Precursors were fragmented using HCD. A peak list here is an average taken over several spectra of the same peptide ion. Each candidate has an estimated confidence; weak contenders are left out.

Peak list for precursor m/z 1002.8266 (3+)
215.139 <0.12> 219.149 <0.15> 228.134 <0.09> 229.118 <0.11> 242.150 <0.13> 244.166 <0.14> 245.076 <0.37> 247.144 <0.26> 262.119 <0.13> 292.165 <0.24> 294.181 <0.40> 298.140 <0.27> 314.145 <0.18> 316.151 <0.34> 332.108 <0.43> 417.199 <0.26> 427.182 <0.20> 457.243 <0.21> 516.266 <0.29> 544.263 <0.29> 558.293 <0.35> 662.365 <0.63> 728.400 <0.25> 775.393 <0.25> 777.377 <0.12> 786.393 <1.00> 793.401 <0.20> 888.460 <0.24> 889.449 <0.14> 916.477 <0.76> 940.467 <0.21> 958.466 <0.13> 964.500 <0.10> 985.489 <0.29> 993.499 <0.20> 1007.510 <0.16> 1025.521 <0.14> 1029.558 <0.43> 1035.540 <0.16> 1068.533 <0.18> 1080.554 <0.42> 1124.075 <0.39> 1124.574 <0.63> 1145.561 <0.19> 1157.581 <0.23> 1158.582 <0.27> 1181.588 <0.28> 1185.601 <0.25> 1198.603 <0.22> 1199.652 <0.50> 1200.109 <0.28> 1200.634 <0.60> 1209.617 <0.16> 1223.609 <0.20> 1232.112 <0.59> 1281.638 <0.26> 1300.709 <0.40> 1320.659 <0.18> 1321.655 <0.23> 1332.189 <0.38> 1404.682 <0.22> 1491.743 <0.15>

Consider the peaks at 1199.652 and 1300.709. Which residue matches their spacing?
Measured gap 101.057 versus residue mass 101.048: a match to threonine (T).

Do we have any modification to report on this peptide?
Modified: yes (oxidation on M10).

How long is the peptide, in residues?
Number of residues: 27.

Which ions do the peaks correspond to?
{"y2": 294.181, "y3": 457.243, "y4": 558.293, "y6": 728.400, "y8": 916.477, "y9": 1029.558, "y11": 1199.652, "y12": 1300.709, "y19++": 1080.554, "y20++": 1124.075, "y21++": 1181.588, "y22++": 1232.112, "y23++": 1281.638, "b3": 316.151, "b5": 544.263, "y22-CH4SO++": 1200.109, "y22-NH3++": 1223.609, "b3-H2O": 298.140, "b4-H2O": 427.182, "a5": 516.266, "internal-SDE": 332.108, "y20++ iso1": 1124.574}

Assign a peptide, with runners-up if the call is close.
LSDEVTDSPM(+15.99)VDKSWTGLISTGITYKF (98%)